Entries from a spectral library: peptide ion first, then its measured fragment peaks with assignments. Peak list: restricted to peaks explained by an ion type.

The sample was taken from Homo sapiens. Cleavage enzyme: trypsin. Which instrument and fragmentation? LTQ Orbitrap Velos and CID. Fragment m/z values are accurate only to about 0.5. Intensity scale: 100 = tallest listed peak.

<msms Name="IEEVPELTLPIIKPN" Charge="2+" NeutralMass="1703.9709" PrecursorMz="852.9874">
<productMz>358.3 372.2 471.2 618.2 667.5 681.4 682.4 794.6 795.6 810.7 811.6 895.6 896.7 911.7 1006.8 1007.7 1024.6 1025.7 1217.9 1234.8 1236.0 1348.0</productMz>
<y>13 16 18 11 6 67 29 11 7 12 5 19 7 16 12 9 56 17 7 100 47 12</y>
<assignment>"y3" "b3" "b4 or y4" "y11²⁺" "y12²⁺" "y6" "y6 13C" "y7" "y7 13C" "b7" "b7 13C" "y8" "y8 13C" "b8" "b9-H2O" "b9-H2O 13C" "b9" "b9 13C" "y11-NH3" "y11" "y11 13C" "b12"</assignment>
</msms>
Reliability: 99%

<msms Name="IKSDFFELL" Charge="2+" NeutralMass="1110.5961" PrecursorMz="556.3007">
<productMz>242.2 245.2 356.3 374.3 434.4 444.4 491.0 521.4 547.2 591.4 592.3 650.5 738.4 739.5 852.5 867.5 868.5 870.6 871.5 980.6 981.6 998.7</productMz>
<y>12 22 22 12 13 10 65 44 15 31 11 8 31 18 14 100 59 20 11 100 39 9</y>
<assignment>"b2" "y2" "y3-H2O" "y3" "b7²⁺" "b4" "b8²⁺ or y8-H2O²⁺" "y4" "p-H2O²⁺" "b5" "b5 13C" "y5-H2O" "b6" "b6 13C" "y7-H2O" "b7" "b7 13C" "y7" "y7 13C" "b8" "b8 13C" "y8"</assignment>
</msms>
Reliability: 99%

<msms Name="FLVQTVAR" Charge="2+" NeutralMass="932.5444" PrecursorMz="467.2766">
<productMz>228.1 233.1 246.2 261.1 337.4 345.2 360.2 446.2 447.2 458.4 574.3 575.3 589.5 590.3 655.4 673.4 674.4 786.6</productMz>
<y>4 39 4 48 20 6 11 29 5 48 45 18 7 3 6 100 35 3</y>
<assignment>"y2-H2O" "a2" "y2" "b2" "y6²⁺" "y3" "b3" "y4" "y4 13C" "p-H2O²⁺" "y5" "y5 13C" "b5" "b5 13C" "y6-H2O" "y6" "y6 13C" "y7"</assignment>
</msms>
Reliability: 99%